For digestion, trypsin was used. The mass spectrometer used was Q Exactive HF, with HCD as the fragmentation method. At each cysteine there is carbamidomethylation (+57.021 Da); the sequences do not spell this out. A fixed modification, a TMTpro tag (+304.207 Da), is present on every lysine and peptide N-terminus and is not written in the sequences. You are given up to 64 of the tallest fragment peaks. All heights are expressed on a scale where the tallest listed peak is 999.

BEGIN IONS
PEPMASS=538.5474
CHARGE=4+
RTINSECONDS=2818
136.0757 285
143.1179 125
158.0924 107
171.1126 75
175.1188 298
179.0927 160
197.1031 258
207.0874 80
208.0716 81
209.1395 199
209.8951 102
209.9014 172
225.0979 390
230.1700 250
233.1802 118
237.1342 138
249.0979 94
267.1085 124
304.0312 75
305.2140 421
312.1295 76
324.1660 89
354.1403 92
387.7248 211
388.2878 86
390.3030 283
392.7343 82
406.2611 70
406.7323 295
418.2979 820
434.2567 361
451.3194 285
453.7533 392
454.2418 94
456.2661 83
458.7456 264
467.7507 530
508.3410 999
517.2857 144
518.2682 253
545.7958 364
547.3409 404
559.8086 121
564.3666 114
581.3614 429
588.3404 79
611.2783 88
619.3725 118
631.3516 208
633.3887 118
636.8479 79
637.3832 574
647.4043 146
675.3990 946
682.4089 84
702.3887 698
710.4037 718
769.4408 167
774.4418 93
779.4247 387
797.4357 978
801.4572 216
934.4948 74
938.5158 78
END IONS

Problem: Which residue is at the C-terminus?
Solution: Lysine [K].

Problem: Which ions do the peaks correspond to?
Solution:
* 136.0757 = Y immonium
* 143.1179 = internal-GI-28
* 171.1126 = internal-GI
* 197.1031 = internal-SH-28
* 207.0874 = internal-SH-18
* 209.1395 = internal-HV-28
* 225.0979 = internal-SH
* 237.1342 = internal-HV
* 249.0979 = internal-HE-18
* 267.1085 = internal-HE
* 305.2140 = whole tag
* 312.1295 = internal-SSH
* 324.1660 = internal-SHV
* 354.1403 = internal-ESH
* 387.7248 = y4^2+
* 390.3030 = a1
* 418.2979 = b1
* 451.3194 = y1
* 458.7456 = b5-18^2+
* 467.7507 = b5^2+
* 508.3410 = y2
* 517.2857 = b6^2+
* 545.7958 = b7^2+
* 559.8086 = y8^2+
* 581.3614 = b2
* 619.3725 = y3-18
* 636.8479 = b9-18^2+
* 637.3832 = y3
* 682.4089 = a3
* 710.4037 = b3
* 769.4408 = a4
* 774.4418 = y4
* 779.4247 = b4-18
* 797.4357 = b4
* 934.4948 = b5

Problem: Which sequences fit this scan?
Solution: {"IYESHVGISSHEGK": "99%"}